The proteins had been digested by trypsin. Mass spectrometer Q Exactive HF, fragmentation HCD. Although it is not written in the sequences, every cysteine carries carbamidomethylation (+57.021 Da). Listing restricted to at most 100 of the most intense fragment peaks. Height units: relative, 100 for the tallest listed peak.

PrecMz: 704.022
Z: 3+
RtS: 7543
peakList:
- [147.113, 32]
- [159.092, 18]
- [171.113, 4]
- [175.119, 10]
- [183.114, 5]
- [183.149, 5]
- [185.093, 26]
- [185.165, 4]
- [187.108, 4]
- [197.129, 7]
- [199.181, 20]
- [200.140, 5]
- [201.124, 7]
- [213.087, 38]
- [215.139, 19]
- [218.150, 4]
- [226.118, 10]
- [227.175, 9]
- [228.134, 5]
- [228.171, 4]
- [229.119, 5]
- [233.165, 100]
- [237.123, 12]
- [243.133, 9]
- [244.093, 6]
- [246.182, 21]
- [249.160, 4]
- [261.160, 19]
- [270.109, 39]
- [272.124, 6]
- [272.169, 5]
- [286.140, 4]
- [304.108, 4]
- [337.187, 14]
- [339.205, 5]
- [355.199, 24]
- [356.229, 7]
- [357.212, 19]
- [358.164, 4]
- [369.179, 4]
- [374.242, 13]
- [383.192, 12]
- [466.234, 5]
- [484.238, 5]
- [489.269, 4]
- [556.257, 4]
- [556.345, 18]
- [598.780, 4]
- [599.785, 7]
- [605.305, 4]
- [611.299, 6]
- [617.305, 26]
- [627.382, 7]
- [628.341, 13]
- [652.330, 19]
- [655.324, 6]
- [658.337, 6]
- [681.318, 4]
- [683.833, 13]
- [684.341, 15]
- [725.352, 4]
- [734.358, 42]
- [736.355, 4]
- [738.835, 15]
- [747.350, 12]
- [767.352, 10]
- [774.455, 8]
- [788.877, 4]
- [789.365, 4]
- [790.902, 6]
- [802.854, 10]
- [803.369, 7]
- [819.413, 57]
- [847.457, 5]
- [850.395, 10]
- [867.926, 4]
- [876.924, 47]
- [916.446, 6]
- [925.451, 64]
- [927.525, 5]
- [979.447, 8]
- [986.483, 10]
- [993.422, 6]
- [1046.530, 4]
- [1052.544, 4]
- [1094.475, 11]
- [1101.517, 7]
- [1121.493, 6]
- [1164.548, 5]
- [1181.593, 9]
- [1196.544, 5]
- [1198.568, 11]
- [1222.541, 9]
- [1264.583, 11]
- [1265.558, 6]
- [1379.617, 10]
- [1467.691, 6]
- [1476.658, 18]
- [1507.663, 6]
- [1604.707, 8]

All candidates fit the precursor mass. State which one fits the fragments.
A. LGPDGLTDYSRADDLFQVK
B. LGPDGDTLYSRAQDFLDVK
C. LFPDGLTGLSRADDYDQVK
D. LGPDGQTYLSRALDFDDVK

Choice C, LFPDGLTGLSRADDYDQVK. A count of matched b and y ions gives 9 for A, 4 for B, 16 for C and 4 for D.

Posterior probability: 99%
Identified fragments:
147.113 → y1
171.113 → internal-GL
183.114 → internal-LS-H2O
185.093 → internal-PD-CO
197.129 → internal-LT-H2O
200.140 → internal-QV-CO
201.124 → internal-LS
213.087 → internal-PD
215.139 → internal-LT
228.134 → internal-QV
228.171 → y2-H2O
233.165 → a2
244.093 → internal-DQ
246.182 → y2
261.160 → b2
270.109 → internal-PDG
286.140 → internal-DGL
356.229 → y3-H2O
357.212 → y3-NH3
374.242 → y3
383.192 → internal-PDGL
484.238 → internal-PDGLT
489.269 → y4
598.780 → y10++
617.305 → y17+++
652.330 → y5
655.324 → y11++
683.833 → y12++
725.352 → y13-H2O++
734.358 → y13++
767.352 → y6
790.902 → y14++
819.413 → y15++
867.926 → y16-H2O++
876.924 → y16++
916.446 → y17-H2O++
925.451 → y17++
1196.544 → y10